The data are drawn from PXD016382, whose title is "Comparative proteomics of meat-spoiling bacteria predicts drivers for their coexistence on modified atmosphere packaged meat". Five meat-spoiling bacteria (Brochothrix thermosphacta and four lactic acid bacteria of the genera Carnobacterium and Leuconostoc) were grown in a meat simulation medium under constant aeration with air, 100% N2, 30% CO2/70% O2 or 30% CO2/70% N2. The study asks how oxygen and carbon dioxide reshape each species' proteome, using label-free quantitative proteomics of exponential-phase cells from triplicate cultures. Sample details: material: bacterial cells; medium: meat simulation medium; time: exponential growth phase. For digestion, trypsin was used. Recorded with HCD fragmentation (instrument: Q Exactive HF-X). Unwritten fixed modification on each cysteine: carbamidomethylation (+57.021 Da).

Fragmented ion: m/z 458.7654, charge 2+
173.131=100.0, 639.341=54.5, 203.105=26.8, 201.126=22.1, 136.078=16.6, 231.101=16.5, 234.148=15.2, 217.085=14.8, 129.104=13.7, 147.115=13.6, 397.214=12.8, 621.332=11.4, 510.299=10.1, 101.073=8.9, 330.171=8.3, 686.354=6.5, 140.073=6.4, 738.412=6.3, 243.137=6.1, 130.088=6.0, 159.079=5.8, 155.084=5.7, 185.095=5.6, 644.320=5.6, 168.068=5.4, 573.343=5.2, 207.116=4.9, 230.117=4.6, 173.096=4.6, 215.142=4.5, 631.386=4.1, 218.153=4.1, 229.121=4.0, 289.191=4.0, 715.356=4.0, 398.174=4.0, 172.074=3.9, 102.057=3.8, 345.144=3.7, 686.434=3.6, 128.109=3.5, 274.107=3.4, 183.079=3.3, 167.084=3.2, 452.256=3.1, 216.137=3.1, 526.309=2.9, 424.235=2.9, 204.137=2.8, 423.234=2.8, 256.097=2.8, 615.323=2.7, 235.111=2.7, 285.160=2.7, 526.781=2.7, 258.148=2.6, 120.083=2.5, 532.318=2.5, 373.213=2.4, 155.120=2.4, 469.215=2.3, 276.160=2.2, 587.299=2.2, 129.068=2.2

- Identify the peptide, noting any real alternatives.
  TELAQAVGK, 95%

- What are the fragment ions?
  130.088: y1-NH3
147.115: y1
203.105: a2
204.137: y2
231.101: b2
243.137: y5-NH3 2+
397.214: b4-H2O
573.343: y6

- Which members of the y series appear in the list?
  y1, y2 and y6.